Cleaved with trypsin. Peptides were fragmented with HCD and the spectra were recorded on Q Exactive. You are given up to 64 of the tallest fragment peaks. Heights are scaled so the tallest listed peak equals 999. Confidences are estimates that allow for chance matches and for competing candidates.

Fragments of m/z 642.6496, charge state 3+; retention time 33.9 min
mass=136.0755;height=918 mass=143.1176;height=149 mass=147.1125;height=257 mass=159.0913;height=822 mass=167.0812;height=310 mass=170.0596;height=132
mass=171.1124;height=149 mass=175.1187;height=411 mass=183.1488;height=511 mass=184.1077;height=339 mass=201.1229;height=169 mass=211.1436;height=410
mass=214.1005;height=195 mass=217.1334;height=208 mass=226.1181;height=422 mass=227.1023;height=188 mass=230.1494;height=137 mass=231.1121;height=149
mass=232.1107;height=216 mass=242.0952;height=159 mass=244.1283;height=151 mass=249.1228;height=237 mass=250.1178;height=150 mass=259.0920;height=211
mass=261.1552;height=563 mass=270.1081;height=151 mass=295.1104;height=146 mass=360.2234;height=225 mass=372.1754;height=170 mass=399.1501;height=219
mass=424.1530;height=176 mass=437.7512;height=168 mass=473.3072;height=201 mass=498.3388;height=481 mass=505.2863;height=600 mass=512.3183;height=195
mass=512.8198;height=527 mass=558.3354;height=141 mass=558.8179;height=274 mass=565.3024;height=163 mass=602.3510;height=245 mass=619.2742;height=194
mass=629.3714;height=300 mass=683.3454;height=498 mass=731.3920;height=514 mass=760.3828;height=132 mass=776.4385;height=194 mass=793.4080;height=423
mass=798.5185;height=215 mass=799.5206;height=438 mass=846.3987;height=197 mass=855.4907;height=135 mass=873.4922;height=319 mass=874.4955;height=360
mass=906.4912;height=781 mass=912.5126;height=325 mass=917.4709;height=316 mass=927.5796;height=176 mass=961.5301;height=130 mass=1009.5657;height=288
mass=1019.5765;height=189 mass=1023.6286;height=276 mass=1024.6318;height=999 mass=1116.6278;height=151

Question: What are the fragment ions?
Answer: 147.1125 y1, 261.1552 y2, 360.2234 y3, 473.3072 y4, 602.3510 y5, 731.3920 y6, 917.4709 y7, 230.1494 b2, 619.2742 b5, 846.3987 b7, 244.1283 y2-NH3, 372.1754 EEL internal, 136.0755 immonium Y, 159.0913 immonium W

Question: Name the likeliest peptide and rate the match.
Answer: TKEEMINYWEELVNK
Match probability: 0.99
Alternatives: -

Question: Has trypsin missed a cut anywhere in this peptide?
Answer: 1 left uncut: after K2.